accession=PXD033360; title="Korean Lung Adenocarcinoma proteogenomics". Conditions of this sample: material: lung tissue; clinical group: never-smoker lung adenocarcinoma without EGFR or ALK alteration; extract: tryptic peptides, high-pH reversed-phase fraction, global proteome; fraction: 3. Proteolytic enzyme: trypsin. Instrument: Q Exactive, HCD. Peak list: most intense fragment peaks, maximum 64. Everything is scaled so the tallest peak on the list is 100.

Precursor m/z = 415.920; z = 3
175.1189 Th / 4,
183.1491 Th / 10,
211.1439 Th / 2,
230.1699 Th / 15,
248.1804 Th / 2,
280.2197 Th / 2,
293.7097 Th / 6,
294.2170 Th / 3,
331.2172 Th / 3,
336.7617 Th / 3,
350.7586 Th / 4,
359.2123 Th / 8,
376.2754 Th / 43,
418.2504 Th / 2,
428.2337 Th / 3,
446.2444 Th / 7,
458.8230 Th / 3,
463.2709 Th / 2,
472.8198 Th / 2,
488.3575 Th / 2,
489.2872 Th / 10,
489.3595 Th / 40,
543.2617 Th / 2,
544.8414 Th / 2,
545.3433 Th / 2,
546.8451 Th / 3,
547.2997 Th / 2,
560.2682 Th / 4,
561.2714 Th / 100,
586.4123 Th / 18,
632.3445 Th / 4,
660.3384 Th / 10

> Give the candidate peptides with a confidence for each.
1. [TMT6plex]-ESDVPLK[TMT6plex] (confidence 0.99)

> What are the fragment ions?
376.2754 = y1 +K[TMT6plex], 489.3595 = y2 +L, 586.4123 = y3 +P, 293.7097 = y3++, 359.2123 = b1 +[TMT6plex]-E, 446.2444 = b2 +S, 561.2714 = b3 +D, 660.3384 = b4 +V, 428.2337 = b2-H2O, 543.2617 = b3-H2O, 331.2172 = a1, 418.2504 = a2, 632.3445 = a4, 183.1491 = int PL-CO, 211.1439 = int PL, 230.1699 = whole tag

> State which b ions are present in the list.
b1, b2, b3 and b4.

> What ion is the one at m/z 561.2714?
Peak m/z 561.2714 -> b3: the first 3 residues (ESD), charge 1+.

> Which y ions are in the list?
y1, y2 and y3.

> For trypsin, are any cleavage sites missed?
None.